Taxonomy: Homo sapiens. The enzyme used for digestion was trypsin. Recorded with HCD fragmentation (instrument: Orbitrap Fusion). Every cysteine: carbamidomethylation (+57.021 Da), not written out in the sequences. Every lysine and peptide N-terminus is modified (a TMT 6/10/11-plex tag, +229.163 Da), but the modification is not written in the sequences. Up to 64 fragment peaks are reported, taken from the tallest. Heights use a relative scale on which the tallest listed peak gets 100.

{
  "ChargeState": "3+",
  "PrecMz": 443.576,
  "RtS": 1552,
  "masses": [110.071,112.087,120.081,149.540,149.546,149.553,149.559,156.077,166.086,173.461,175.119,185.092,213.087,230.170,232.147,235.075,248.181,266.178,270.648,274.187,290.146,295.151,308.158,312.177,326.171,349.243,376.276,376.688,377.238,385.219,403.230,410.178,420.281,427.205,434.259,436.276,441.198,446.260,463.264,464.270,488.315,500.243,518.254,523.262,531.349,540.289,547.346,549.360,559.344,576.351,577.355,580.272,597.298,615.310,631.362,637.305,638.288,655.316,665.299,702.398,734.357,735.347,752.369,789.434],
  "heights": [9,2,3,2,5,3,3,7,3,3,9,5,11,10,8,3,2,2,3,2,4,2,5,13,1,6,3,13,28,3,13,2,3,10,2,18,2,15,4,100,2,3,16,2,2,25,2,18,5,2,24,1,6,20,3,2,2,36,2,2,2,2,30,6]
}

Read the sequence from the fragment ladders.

The uncharged mass of the precursor at m/z 443.576 (3+) is 1327.706 Da.

The y ladder begins at 19.018 (water plus a proton) and is read from the C-terminus:
y1 156.077: +137.059 = H
y2 312.177: +156.100 = R
y3 427.205: +115.028 = D
y4 540.289: +113.084 = L/I
y5 655.316: +115.027 = D
y6 752.369: +97.053 = P
Last y ion to MH+: 576.34 = unidentified residues

For the b series, read from the N-terminus and start from a proton (1.007):
b1 377.238: +376.231 = F with the terminal +229.16
b2 464.270: +87.032 = S
b3 577.355: +113.085 = L/I
b5 789.434: +212.079 = a mass that would fit D + P

FSIPDLDRH is the matched peptide, and its calculated mass is 1327.709 Da. Telling L from I takes more than these masses.

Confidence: 99%
What each peak is: 464.270 (b2) | 655.316 (y5) | 752.369 (y6) | 377.238 (b1) | 540.289 (y4) | 577.355 (b3) | 549.360 (a3) | 436.276 (a2) | 446.260 (b2-H2O) | 312.177 (y2) | 376.688 (y6^2) | 213.087 (PD internal) | 230.170 (tag ion) | 427.205 (y3) | 110.071 (Imm-H) | 156.077 (y1) | 789.434 (b5) | 349.243 (a1) | 597.298 (PDLDR internal) | 185.092 (PD-CO internal) | 559.344 (b3-H2O) | 270.648 (y4^2) | 120.081 (Imm-F) | 500.243 (DLDR internal) | 385.219 (LDR internal) | 735.347 (y6-NH3) | 441.198 (PDLD internal) | 638.288 (y5-NH3) | 295.151 (y2-NH3) | 410.178 (y3-NH3) | 734.357 (y6-H2O) | 523.262 (y4-NH3) | 637.305 (y5-H2O) | 112.087 (Imm-R-NH3) | 326.171 (IPD internal)